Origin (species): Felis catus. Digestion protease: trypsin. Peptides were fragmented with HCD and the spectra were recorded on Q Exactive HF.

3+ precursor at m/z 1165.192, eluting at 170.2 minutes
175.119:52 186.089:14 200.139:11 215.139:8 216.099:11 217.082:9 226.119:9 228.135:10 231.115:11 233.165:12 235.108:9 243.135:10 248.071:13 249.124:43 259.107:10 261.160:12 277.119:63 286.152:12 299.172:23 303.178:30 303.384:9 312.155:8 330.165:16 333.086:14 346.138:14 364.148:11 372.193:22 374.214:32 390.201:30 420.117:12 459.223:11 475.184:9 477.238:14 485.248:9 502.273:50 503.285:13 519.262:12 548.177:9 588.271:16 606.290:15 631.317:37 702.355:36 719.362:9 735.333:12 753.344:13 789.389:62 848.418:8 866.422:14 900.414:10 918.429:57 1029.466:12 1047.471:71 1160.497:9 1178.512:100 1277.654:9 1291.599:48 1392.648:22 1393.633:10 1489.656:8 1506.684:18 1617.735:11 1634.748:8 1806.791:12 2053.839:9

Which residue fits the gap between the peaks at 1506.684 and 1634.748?
gap=128.064; residue=glutamine (Q); residue mass=128.059

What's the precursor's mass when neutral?
First m/z − 1.00728, then × 3: 3492.554 Da.

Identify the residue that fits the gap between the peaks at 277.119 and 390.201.
The gap equals 113.082 and corresponds to leucine or isoleucine (L/I), which has a residue mass of 113.084.

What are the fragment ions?
175.119 -> y1, 186.089 -> internal-AN, 200.139 -> internal-NL-CO, 215.139 -> internal-TL, 216.099 -> internal-NT, 217.082 -> internal-SE, 228.135 -> internal-NL, 233.165 -> internal-FI-CO, 235.108 -> internal-FS, 243.135 -> internal-EL, 248.071 -> internal-SC[Carbamidomethyl], 249.124 -> a2, 259.107 -> b2-H2O, 261.160 -> internal-FI, 277.119 -> b2, 286.152 -> y2-NH3, 299.172 -> internal-LAN, 303.178 -> y2, 312.155 -> internal-SEL-H2O, 330.165 -> internal-SEL, 333.086 -> internal-C[Carbamidomethyl]GD, 346.138 -> internal-FSE-H2O, 364.148 -> internal-FSE, 372.193 -> b3-H2O, 374.214 -> y3, 390.201 -> b3, 420.117 -> internal-SC[Carbamidomethyl]GD, 477.238 -> internal-IFSE, 485.248 -> y4-NH3, 502.273 -> y4, 519.262 -> b4-H2O, 606.290 -> b5-H2O, 631.317 -> y5, 702.355 -> y6, 735.333 -> b6-H2O, 753.344 -> b6, 789.389 -> y7, 848.418 -> b7-H2O, 866.422 -> b7, 900.414 -> y8-H2O, 918.429 -> y8, 1029.466 -> y9-H2O, 1047.471 -> y9, 1160.497 -> y10-H2O, 1178.512 -> y10, 1291.599 -> y11, 1392.648 -> y12, 1489.656 -> y13-NH3, 1506.684 -> y13, 1617.735 -> y14-NH3, 1634.748 -> y14, 1806.791 -> y16, 2053.839 -> y18

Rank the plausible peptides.
1. EFIFSELLANLYSC[Carbamidomethyl]GDQNTLMEESAEQAQR | very high, 99%

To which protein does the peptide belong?
dynamin GTPase (DNM1, A0ABI8ADH2), residues 695 to 724.

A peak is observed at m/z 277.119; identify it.
You are looking at b2 at m/z 277.119, which corresponds to the first 2 residues (EF), charge 1+.

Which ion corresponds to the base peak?
m/z 1178.512 is due to y10, that is, the last 10 residues (MEESAEQAQR), charge 1+.

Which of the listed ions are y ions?
y1, y2, y3, y4, y5, y6, y7, y8, y9, y10, y11, y12, y13, y14, y16 and y18.